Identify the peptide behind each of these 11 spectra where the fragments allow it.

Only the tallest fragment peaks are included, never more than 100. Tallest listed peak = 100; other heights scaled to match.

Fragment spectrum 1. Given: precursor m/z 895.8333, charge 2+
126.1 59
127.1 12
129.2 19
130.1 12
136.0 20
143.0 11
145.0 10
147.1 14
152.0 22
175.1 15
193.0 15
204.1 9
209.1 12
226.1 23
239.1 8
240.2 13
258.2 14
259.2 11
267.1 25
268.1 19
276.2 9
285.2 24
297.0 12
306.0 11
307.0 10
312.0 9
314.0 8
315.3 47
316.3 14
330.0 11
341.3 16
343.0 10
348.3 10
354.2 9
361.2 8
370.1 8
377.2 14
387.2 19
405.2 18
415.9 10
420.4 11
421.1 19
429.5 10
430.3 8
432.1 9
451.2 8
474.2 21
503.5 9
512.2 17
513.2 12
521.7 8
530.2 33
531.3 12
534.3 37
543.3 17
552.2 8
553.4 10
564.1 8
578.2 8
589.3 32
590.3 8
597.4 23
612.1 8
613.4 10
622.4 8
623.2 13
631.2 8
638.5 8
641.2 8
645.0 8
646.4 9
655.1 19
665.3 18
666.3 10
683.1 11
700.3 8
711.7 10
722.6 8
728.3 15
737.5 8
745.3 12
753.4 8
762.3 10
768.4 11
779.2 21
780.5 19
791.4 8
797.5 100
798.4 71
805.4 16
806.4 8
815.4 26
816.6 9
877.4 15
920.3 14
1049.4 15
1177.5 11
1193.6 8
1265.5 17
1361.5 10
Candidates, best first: {"SGK[Acetyl]NSQEDSEDS[Phospho]EEK": "high, 85%", "[Acetyl]-S[Phospho]GKNSQEDSEDSEEK": "very low, 5%", "[Acetyl]-SGKNS[Phospho]QEDSEDSEEK": "very low, 5%"}
Modified residues: acetylation on K3 and phosphorylation on S12; Monoisotopic mass: 1789.6527 Da; Matched intensity: 18%; Protein's organism: Mus musculus; Precursor neutral mass: 1789.652 Da
Peak identities, taking the likeliest candidate: {"y1-18": 129.2, "b2": 145.0, "y1": 147.1, "y2-18": 258.2, "y2": 276.2, "b3": 315.3, "y3-18 or b7^2": 387.2, "y3": 405.2, "y4-98": 474.2, "y5-98 or y10-98^2": 589.3, "y10^2": 638.5, "b12-98^2": 645.0, "y7-98": 805.4, "y7-98 iso1": 806.4, "y8-98": 920.3, "y9-98": 1049.4, "y10-98": 1177.5}

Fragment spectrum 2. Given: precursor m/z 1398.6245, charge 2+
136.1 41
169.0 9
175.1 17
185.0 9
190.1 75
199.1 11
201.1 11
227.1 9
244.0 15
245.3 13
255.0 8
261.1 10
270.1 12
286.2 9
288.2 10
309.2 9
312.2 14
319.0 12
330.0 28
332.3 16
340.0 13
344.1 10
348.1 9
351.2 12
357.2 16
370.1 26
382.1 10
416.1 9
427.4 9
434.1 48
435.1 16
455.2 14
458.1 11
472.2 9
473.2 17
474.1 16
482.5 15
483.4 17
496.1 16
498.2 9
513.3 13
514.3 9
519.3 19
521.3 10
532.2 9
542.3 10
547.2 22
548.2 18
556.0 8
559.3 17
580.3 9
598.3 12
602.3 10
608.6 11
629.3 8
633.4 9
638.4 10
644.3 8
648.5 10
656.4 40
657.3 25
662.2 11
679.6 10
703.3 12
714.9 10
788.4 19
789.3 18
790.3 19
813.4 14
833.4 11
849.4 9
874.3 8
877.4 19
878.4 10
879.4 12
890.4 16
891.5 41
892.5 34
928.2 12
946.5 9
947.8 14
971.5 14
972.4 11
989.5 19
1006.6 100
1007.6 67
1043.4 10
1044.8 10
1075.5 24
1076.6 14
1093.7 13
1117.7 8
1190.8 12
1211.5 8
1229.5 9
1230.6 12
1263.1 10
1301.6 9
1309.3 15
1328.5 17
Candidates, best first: {"[Acetyl]-M[Oxidation]EDIDQSSLVSSSADS[Phospho]PPRPPPAFK": "very low, 35%", "[Acetyl]-M[Oxidation]EDIDQSS[Phospho]LVSSSADSPPRPPPAFK": "very low, 20%", "[Acetyl]-M[Oxidation]EDIDQSSLVSSS[Phospho]ADSPPRPPPAFK": "very low, 15%", "[Acetyl]-M[Oxidation]EDIDQSSLVS[Phospho]SSADSPPRPPPAFK": "very low, 15%"}
Protein's organism: Mus musculus; Precursor neutral mass: 2795.234 Da
Peak identities, taking the likeliest candidate: {"b1": 190.1, "b2": 319.0, "b3-18": 416.1, "b3": 434.1, "b3 iso1": 435.1, "a4": 519.3, "b4": 547.2, "y5": 559.3, "y6-18": 638.4, "b5-18": 644.3, "y6": 656.4, "b5": 662.2, "b6": 790.3, "b7": 877.4, "b7 iso1": 878.4, "y8-18": 891.5, "y9": 1006.6, "y9 iso1": 1007.6, "y10-98": 1075.5, "y10-98 iso1": 1076.6}

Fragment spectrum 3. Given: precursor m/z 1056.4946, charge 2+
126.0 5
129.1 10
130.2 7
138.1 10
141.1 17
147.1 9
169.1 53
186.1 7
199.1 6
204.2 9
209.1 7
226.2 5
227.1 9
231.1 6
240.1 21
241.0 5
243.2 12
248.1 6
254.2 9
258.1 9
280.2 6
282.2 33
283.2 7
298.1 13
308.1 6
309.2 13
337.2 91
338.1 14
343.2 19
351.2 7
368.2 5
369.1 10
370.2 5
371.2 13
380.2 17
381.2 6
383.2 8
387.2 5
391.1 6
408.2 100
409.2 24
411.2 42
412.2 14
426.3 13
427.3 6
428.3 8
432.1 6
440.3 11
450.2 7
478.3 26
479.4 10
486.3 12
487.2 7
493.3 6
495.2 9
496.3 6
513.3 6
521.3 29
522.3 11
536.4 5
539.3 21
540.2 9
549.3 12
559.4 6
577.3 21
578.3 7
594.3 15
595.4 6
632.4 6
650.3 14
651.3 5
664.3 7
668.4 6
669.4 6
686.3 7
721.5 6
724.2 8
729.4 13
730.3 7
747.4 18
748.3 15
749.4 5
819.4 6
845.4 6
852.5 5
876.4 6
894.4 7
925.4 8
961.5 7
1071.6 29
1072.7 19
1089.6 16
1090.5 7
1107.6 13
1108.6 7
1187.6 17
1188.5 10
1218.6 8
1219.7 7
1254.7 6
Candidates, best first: {"[Gln->pyro-Glu]-QQPALEQFPEAAAHST[Phospho]PVK": "moderate, 80%", "[Gln->pyro-Glu]-QQPALEQFPEAAAHS[Phospho]TPVK": "very low, 20%"}
Protein's organism: Mus musculus; Precursor neutral mass: 2110.975 Da
Peak identities, taking the likeliest candidate: {"y1-18": 129.1, "y1": 147.1, "b2": 240.1, "a3": 309.2, "b3": 337.2, "y3": 343.2, "a4": 380.2, "b4-17": 391.1, "b4": 408.2, "b4 iso1": 409.2, "y4-98": 426.3, "a5": 493.3, "y5-98": 513.3, "b5": 521.3, "b5 iso1": 522.3, "y5-17 or y11^2": 594.3, "b6-18": 632.4, "b6": 650.3, "b6 iso1": 651.3, "y7-98": 721.5, "y14-98^2": 747.4, "y6": 748.3, "y6 iso1": 749.4, "y7": 819.4, "b8": 925.4, "y9": 961.5, "y11-98": 1089.6, "y11": 1187.6, "y11 iso1": 1188.5}

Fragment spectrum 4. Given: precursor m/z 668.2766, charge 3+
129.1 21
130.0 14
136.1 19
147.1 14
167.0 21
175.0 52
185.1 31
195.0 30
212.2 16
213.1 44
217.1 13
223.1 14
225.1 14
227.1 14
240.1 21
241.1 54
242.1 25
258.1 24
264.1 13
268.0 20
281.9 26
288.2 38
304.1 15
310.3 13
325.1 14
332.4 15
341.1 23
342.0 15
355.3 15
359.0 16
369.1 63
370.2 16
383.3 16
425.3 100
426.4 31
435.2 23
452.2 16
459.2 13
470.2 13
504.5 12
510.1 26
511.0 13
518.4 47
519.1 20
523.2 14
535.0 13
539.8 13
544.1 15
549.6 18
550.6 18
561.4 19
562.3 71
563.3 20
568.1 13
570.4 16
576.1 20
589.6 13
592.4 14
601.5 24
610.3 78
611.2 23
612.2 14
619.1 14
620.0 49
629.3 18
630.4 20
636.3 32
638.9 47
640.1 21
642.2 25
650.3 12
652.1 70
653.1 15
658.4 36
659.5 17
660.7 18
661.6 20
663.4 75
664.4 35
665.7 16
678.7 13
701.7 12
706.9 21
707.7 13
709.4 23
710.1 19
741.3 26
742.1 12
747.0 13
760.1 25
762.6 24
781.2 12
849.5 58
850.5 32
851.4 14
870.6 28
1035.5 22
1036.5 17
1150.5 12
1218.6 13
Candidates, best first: {"[Dehydrated]-EEQTDTS[Phospho]DGESVTHHIR": "high, 85%", "[Dehydrated]-EEQTDT[Phospho]SDGESVTHHIR": "very low, 10%"}
Modified residues: dehydration on the N-terminus and phosphorylation on S7; Monoisotopic mass: 2001.8065 Da; Matched intensity: 39%; Protein's organism: Mus musculus; Precursor neutral mass: 2001.808 Da
Peak identities, taking the likeliest candidate: {"y1": 175.0, "a2 or y3^2": 213.1, "b2-18": 223.1, "b2": 241.1, "y2": 288.2, "a3": 341.1, "b3": 369.1, "b3 iso1": 370.2, "y3": 425.3, "y3 iso1": 426.4, "b4-18": 452.2, "b4": 470.2, "y9^2": 518.4, "y4": 562.3, "y4 iso1": 563.3, "b16^3 or y11-98^2": 610.3, "y5": 663.4, "y5 iso1": 664.4, "y6": 762.6, "y7": 849.5, "y7 iso1": 850.5, "y9": 1035.5, "y9 iso1": 1036.5, "y10": 1150.5}

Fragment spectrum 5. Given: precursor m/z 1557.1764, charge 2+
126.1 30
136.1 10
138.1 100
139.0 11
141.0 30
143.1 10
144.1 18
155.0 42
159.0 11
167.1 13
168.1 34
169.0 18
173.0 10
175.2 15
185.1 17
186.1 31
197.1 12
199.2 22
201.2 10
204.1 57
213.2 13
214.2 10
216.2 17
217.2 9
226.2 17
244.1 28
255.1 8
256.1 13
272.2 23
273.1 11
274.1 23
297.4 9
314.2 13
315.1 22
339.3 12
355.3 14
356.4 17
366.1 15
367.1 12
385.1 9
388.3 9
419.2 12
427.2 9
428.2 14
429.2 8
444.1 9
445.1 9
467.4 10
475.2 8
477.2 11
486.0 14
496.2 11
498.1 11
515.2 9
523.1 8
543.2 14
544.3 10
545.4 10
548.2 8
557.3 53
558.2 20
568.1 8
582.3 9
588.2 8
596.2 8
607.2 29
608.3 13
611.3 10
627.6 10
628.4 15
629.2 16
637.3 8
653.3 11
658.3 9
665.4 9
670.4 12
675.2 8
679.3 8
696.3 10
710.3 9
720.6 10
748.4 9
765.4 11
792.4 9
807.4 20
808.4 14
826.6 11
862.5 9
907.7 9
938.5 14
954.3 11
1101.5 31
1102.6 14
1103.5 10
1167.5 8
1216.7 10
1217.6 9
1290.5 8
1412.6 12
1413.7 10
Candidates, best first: {"[Acetyl]-AAENEASQESALGAYS[Phospho]PVDYMSITSFPR": "moderate, 80%", "[Acetyl]-AAENEASQES[Phospho]ALGAYSPVDYMSITSFPR": "very low, 5%", "[Acetyl]-AAENEAS[Phospho]QESALGAYSPVDYMSITSFPR": "very low, 5%"}
Protein's organism: Mus musculus; Precursor neutral mass: 3112.338 Da
Peak identities, taking the likeliest candidate: {"Y immonium": 136.1, "b2-18": 167.1, "y1": 175.2, "b2": 185.1, "y2": 272.2, "b3": 314.2, "y3": 419.2, "b4": 428.2, "b5": 557.3, "b5 iso1": 558.2, "y5": 607.2, "y5 iso1": 608.3, "b6-17": 611.3, "b6": 628.4, "y6": 720.6, "y7": 807.4, "y8": 938.5, "y9": 1101.5, "y9 iso1": 1102.6, "y12": 1412.6, "y12 iso1": 1413.7}

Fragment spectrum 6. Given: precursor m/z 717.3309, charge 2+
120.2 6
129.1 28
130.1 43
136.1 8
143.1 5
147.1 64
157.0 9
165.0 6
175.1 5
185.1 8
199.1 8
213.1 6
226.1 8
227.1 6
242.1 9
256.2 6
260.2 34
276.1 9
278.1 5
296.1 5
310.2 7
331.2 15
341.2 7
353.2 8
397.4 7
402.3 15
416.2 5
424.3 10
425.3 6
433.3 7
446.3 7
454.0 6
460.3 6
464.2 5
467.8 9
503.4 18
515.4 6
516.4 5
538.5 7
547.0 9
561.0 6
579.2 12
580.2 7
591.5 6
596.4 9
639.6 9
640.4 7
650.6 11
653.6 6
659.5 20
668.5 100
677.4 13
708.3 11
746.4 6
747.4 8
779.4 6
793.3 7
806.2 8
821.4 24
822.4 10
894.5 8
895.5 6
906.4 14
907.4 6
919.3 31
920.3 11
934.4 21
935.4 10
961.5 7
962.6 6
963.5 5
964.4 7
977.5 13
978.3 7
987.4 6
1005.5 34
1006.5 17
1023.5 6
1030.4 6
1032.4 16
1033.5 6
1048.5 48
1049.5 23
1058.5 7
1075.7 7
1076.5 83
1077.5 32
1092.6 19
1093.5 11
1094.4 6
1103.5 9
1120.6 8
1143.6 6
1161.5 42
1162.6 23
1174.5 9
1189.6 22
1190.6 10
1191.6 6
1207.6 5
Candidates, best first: {"[Acetyl]-TKNNLASC[Carbamidomethyl]Y[Phospho]LK": "moderate, 65%", "TK[Acetyl]NNLAS[Phospho]C[Carbamidomethyl]YLK": "very low, 20%"}
Precursor neutral mass: 1432.647 Da
Peak identities, taking the likeliest candidate: {"y1-18": 129.1, "y1-17": 130.1, "y1": 147.1, "y2-18": 242.1, "y2": 260.2, "y7^2": 467.8, "y3": 503.4, "b5-17": 596.4, "parent-18^2": 708.3, "y6": 821.4, "y6 iso1": 822.4, "y7": 934.4, "y7 iso1": 935.4, "y8-18": 1030.4, "y8": 1048.5, "y8 iso1": 1049.5, "b9": 1174.5}

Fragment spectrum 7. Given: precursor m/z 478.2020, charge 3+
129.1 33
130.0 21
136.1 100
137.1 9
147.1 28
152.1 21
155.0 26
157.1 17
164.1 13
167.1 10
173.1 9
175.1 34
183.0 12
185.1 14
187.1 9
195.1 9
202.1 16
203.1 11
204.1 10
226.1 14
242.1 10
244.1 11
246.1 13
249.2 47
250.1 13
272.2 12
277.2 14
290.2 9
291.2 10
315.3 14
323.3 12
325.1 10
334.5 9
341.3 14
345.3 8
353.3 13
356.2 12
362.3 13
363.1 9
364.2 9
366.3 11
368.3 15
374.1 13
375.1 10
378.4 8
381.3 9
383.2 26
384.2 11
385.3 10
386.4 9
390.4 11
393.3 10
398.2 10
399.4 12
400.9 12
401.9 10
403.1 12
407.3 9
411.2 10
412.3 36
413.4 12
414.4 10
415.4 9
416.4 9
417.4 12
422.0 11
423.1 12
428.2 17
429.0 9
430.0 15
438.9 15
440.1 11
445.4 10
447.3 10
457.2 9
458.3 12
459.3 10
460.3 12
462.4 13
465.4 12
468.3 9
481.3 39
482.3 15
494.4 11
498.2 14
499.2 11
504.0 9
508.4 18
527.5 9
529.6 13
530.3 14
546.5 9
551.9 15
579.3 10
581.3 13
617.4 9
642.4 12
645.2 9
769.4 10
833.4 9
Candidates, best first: {"YLATAS[Phospho]TM[Oxidation]DHAR": "very low, 35%", "YLATAST[Phospho]M[Oxidation]DHAR": "very low, 30%", "YLAT[Phospho]ASTM[Oxidation]DHAR": "very low, 30%"}
Protein's organism: Mus musculus; Precursor neutral mass: 1431.584 Da
Peak identities, taking the likeliest candidate: {"Y immonium": 136.1, "y1": 175.1, "y2": 246.1, "a2": 249.2, "b2": 277.2, "y3": 383.2, "y7^2": 457.2, "b8^2": 468.3, "y4": 498.2, "y5": 645.2}

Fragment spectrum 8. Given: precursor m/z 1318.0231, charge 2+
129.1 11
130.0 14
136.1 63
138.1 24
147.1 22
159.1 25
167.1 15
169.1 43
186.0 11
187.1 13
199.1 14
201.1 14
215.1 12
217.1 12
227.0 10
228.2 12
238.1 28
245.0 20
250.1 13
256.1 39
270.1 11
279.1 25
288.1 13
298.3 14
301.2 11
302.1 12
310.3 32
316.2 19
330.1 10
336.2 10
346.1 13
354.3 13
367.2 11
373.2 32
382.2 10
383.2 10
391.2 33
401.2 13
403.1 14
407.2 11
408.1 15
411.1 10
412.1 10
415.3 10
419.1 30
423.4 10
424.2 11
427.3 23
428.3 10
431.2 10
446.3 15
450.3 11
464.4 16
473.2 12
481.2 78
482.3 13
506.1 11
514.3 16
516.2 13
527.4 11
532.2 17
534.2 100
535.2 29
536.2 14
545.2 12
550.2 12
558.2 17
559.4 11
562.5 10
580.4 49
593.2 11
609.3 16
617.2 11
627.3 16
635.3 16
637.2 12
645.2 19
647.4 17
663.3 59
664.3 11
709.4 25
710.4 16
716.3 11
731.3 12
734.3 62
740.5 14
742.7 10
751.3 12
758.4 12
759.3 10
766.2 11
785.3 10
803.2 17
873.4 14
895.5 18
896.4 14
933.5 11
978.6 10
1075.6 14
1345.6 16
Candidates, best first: {"[Acetyl]-S[Phospho]GSYDEASEEITDSFWEVGNYK": "low, 60%", "[Acetyl]-SGS[Phospho]YDEASEEITDSFWEVGNYK": "low, 40%"}
Protein's organism: Mus musculus; Precursor neutral mass: 2634.032 Da
Peak identities, taking the likeliest candidate: {"y1-18": 129.1, "Y immonium": 136.1, "y1": 147.1, "W immonium": 159.1, "b2-98": 169.1, "b3-98": 256.1, "y2": 310.3, "b3-18": 336.2, "y3-17": 407.2, "b4-98": 419.1, "y3": 424.2, "y4": 481.2, "y4 iso1": 482.3, "b5-98": 534.2, "b5-98 iso1": 535.2, "y5": 580.4, "b6-98": 663.3, "b6-98 iso1": 664.3, "y6": 709.4, "b7-98": 734.3, "y7": 895.5, "y11": 1345.6}

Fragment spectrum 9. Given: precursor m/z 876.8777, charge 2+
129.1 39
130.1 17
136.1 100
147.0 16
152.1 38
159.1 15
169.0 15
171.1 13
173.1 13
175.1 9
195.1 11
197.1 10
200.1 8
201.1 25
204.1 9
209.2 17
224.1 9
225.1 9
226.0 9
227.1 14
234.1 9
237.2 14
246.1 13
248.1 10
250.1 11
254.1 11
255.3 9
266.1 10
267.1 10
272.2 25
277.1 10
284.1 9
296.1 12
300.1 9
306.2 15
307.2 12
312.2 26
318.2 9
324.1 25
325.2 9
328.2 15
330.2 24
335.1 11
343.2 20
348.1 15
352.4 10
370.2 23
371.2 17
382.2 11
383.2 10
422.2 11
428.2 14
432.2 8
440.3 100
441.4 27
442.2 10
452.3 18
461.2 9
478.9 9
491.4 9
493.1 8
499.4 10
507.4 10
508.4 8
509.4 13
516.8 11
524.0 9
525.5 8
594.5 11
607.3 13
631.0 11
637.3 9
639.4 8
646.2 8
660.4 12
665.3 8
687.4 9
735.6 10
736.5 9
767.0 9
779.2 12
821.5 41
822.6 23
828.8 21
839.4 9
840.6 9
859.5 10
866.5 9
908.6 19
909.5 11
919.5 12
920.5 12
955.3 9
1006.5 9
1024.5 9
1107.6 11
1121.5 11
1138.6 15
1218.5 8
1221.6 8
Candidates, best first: {"AELGM[Oxidation]NDSPSQS[Phospho]PPVK": "high, 95%"}
Modified residues: oxidation on M5 and phosphorylation on S12; Monoisotopic mass: 1751.7437 Da; Matched intensity: 27%; Protein's organism: Mus musculus; Precursor neutral mass: 1751.741 Da
Peak identities: {"y1-18": 129.1, "y1": 147.0, "a2": 173.1, "b2": 201.1, "y2": 246.1, "b3-18": 296.1, "y3 or a4": 343.2, "y4": 440.3, "y4 iso1": 441.4, "y5-98": 509.4, "y5": 607.3, "y6-98": 637.3, "y8-98": 821.5, "y9-98": 908.6, "y9-98 iso1": 909.5, "y8": 919.5, "y9": 1006.5, "y10": 1121.5}

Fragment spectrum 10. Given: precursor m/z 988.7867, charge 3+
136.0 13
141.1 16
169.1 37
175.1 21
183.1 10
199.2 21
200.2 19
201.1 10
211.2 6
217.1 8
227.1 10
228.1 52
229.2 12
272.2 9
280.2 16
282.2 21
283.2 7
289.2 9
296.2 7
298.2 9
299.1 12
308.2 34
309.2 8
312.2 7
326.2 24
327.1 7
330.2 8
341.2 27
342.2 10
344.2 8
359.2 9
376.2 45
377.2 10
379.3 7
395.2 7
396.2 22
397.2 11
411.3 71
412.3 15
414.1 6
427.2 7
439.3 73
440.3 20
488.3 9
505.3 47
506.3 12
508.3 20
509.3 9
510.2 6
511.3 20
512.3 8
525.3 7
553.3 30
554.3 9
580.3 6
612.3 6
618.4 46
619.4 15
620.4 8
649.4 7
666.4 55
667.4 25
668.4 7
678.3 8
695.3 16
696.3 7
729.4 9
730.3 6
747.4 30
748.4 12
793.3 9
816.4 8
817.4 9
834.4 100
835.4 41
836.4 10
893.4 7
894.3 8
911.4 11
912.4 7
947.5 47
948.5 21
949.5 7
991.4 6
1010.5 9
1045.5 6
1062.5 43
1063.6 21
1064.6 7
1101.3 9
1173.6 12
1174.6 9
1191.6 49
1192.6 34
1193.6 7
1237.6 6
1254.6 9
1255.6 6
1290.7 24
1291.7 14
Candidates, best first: {"[Gln->pyro-Glu]-QTLINIPALNDSDS[Phospho]EVEDISEIESNR": "low, 60%", "[Gln->pyro-Glu]-QTLINIPALNDS[Phospho]DSEVEDISEIESNR": "low, 40%"}
Protein's organism: Mus musculus; Precursor neutral mass: 2963.338 Da
Peak identities, taking the likeliest candidate: {"y1": 175.1, "y2-17": 272.2, "y2": 289.2, "a3": 298.2, "b3-18": 308.2, "b3": 326.2, "y3-17": 359.2, "y3": 376.2, "y3 iso1": 377.2, "a4": 411.3, "b4": 439.3, "b4 iso1": 440.3, "y4-17": 488.3, "y4": 505.3, "y4 iso1": 506.3, "a5": 525.3, "b5": 553.3, "b5 iso1": 554.3, "y5": 618.4, "y5 iso1": 619.4, "b6-17": 649.4, "b6": 666.4, "b6 iso1": 667.4, "y6-18": 729.4, "y6": 747.4, "y6 iso1": 748.4, "y7-17 or b8-17": 817.4, "y7": 834.4, "y7 iso1": 835.4, "y8 or b9": 947.5, "y9-17": 1045.5, "y9": 1062.5, "y9 iso1": 1063.6, "y10-18": 1173.6, "y10": 1191.6, "y10 iso1": 1192.6, "y22-18^2": 1254.6, "y11": 1290.7, "y11 iso1": 1291.7}

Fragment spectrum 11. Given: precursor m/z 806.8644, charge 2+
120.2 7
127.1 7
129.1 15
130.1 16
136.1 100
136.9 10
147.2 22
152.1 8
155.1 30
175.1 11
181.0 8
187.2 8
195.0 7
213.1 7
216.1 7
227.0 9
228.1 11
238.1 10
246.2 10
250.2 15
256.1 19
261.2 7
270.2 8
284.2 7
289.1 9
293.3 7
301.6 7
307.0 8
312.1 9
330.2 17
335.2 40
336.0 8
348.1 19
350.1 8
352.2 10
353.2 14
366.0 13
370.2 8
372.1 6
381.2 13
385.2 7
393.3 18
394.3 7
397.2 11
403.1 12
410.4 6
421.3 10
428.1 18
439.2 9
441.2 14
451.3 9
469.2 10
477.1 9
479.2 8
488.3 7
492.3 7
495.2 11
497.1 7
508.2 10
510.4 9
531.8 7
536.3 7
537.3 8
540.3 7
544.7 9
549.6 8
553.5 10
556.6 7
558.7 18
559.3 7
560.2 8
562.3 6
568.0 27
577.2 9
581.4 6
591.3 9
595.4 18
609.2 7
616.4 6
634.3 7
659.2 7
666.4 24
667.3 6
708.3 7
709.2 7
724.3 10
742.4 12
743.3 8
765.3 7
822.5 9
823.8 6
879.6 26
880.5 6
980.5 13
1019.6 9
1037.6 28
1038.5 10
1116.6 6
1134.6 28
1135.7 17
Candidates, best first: {"[Gln->pyro-Glu]-QS[Phospho]SLPGTGGVASDFVK": "low, 60%", "[Gln->pyro-Glu]-QSS[Phospho]LPGTGGVASDFVK": "low, 40%"}
Protein's organism: Mus musculus; Precursor neutral mass: 1611.714 Da
Peak identities, taking the likeliest candidate: {"F immonium": 120.2, "y1-18": 129.1, "y1-17": 130.1, "y1": 147.2, "b2-98": 181.0, "y2-18": 228.1, "y2": 246.2, "b2-18": 261.2, "b3-18": 348.1, "b3": 366.0, "b4-98": 381.2, "y3": 393.3, "a4": 451.3, "b4": 479.2, "y4": 508.2, "b5-17": 559.3, "y12^2": 568.0, "y5": 595.4, "b6-17": 616.4, "y6": 666.4, "y6 iso1": 667.3, "y8": 822.5, "y9": 879.6, "y9 iso1": 880.5, "y10": 980.5, "y11-18": 1019.6, "y11": 1037.6, "y11 iso1": 1038.5, "y12-18": 1116.6, "y12": 1134.6, "y12 iso1": 1135.7}

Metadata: This sample is of Mus musculus origin. The instrument in this experiment was Orbitrap Fusion Lumos. Fragments were measured at unit resolution, so match them within 0.5 m/z.